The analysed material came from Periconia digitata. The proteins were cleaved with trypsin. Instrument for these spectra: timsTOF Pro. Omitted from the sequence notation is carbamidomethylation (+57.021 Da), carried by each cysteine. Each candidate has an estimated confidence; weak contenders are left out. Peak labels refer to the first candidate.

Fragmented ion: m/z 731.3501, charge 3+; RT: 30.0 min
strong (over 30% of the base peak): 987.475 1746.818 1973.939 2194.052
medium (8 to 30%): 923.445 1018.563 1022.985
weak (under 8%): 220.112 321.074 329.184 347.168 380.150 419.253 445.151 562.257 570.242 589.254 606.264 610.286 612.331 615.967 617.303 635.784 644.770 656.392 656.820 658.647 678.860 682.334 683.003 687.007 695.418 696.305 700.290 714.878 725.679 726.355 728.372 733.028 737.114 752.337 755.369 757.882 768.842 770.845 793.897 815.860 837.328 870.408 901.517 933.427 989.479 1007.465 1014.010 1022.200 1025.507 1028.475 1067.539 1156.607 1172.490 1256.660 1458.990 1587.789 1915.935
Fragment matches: 347.17: b4, 606.26: b6, 644.77: b13 2+, 656.39: y6, 658.65: y19 3+, 682.33: y20 3+, 725.68: precursor-NH3 3+, 768.84: b15 2+, 793.90: y15 2+, 837.33: b8, 923.45: y17 2+, 987.48: y19 2+, 1022.99: y20 2+, 1256.66: y12, 1746.82: y16, 1973.94: y19
First choice: FAGAVCCAVTHGGFTPVDVVK - 99%
Chemical formula: C97H150N26O28S2
Error: -12.3 ppm
Source protein: Mitochondrial phosphate carrier protein (PDIGIT_LOCUS9679, A0A9W4XT27)
Position in protein: 41-61
Neutral mass: 2191.028 Da
Termini: one end was not made by the enzyme
Stretches of unproven order: G3-A4, C7-A8, T10-G13, F14-T15, P16-K21